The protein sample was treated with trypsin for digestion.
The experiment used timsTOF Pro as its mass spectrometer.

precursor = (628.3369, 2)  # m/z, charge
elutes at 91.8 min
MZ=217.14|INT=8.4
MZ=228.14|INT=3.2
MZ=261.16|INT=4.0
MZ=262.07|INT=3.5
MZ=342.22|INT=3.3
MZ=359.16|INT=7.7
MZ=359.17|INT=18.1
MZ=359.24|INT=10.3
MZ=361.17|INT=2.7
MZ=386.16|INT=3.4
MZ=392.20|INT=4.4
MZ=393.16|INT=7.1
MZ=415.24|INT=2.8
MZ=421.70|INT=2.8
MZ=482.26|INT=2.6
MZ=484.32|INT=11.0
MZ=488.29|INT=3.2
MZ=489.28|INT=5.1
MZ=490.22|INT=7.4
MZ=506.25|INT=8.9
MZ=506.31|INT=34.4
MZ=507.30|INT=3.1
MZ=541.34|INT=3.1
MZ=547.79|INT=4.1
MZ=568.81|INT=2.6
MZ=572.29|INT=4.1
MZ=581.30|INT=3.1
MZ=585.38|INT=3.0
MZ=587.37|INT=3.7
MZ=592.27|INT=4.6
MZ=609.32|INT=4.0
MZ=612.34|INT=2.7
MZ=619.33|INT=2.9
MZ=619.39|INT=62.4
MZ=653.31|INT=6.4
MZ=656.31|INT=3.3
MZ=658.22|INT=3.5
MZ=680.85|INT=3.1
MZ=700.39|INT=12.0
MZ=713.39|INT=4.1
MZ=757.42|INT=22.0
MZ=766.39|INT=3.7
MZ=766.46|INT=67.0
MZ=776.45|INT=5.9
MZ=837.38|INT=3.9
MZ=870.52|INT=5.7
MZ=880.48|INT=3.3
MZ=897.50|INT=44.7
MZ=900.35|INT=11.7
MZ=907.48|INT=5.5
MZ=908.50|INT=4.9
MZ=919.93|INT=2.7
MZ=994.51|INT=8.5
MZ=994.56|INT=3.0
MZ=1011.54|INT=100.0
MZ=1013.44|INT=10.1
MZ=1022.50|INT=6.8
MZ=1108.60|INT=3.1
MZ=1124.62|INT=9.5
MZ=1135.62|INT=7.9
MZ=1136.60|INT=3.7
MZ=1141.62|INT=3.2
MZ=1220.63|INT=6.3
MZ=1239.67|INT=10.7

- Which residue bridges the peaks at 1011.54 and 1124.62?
  Gap 113.08: leucine or isoleucine (L/I), residue mass 113.08.

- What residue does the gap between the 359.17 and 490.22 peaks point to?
  The separation is 131.05, consistent with methionine (M) at residue mass 131.04.

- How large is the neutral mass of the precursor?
  Using (m/z − 1.00728) × 2, the mass is 1254.659 Da.

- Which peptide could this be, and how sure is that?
  1. MLNMFLFLAR: confident

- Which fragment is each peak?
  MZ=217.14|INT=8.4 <a(2)>
MZ=228.14|INT=3.2 <n/a>
MZ=261.16|INT=4.0 <internal FL>
MZ=262.07|INT=3.5 <n/a>
MZ=342.22|INT=3.3 <y(3)-NH3>
MZ=359.16|INT=7.7 <n/a>
MZ=359.17|INT=18.1 <b(3)>
MZ=359.24|INT=10.3 <y(3)>
MZ=361.17|INT=2.7 <n/a>
MZ=386.16|INT=3.4 <n/a>
MZ=392.20|INT=4.4 <internal MFL>
MZ=393.16|INT=7.1 <internal NMF>
MZ=415.24|INT=2.8 <n/a>
MZ=421.70|INT=2.8 <n/a>
MZ=482.26|INT=2.6 <n/a>
MZ=484.32|INT=11.0 <n/a>
MZ=488.29|INT=3.2 <y(4)-H2O>
MZ=489.28|INT=5.1 <y(4)-NH3>
MZ=490.22|INT=7.4 <b(4)>
MZ=506.25|INT=8.9 <internal LNMF>
MZ=506.31|INT=34.4 <y(4)>
MZ=507.30|INT=3.1 <n/a>
MZ=541.34|INT=3.1 <n/a>
MZ=547.79|INT=4.1 <n/a>
MZ=568.81|INT=2.6 <n/a>
MZ=572.29|INT=4.1 <n/a>
MZ=581.30|INT=3.1 <n/a>
MZ=585.38|INT=3.0 <n/a>
MZ=587.37|INT=3.7 <n/a>
MZ=592.27|INT=4.6 <n/a>
MZ=609.32|INT=4.0 <n/a>
MZ=612.34|INT=2.7 <n/a>
MZ=619.33|INT=2.9 <parent-H2O++>
MZ=619.39|INT=62.4 <y(5)>
MZ=653.31|INT=6.4 <n/a>
MZ=656.31|INT=3.3 <n/a>
MZ=658.22|INT=3.5 <n/a>
MZ=680.85|INT=3.1 <n/a>
MZ=700.39|INT=12.0 <n/a>
MZ=713.39|INT=4.1 <n/a>
MZ=757.42|INT=22.0 <n/a>
MZ=766.39|INT=3.7 <n/a>
MZ=766.46|INT=67.0 <y(6)>
MZ=776.45|INT=5.9 <n/a>
MZ=837.38|INT=3.9 <n/a>
MZ=870.52|INT=5.7 <n/a>
MZ=880.48|INT=3.3 <y(7)-NH3>
MZ=897.50|INT=44.7 <y(7)>
MZ=900.35|INT=11.7 <n/a>
MZ=907.48|INT=5.5 <n/a>
MZ=908.50|INT=4.9 <n/a>
MZ=919.93|INT=2.7 <n/a>
MZ=994.51|INT=8.5 <y(8)-NH3>
MZ=994.56|INT=3.0 <n/a>
MZ=1011.54|INT=100.0 <y(8)>
MZ=1013.44|INT=10.1 <n/a>
MZ=1022.50|INT=6.8 <n/a>
MZ=1108.60|INT=3.1 <n/a>
MZ=1124.62|INT=9.5 <y(9)>
MZ=1135.62|INT=7.9 <n/a>
MZ=1136.60|INT=3.7 <n/a>
MZ=1141.62|INT=3.2 <n/a>
MZ=1220.63|INT=6.3 <n/a>
MZ=1239.67|INT=10.7 <n/a>

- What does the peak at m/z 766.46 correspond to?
  m/z 766.46, ion y(6), the last 6 residues (FLFLAR), charge 1+.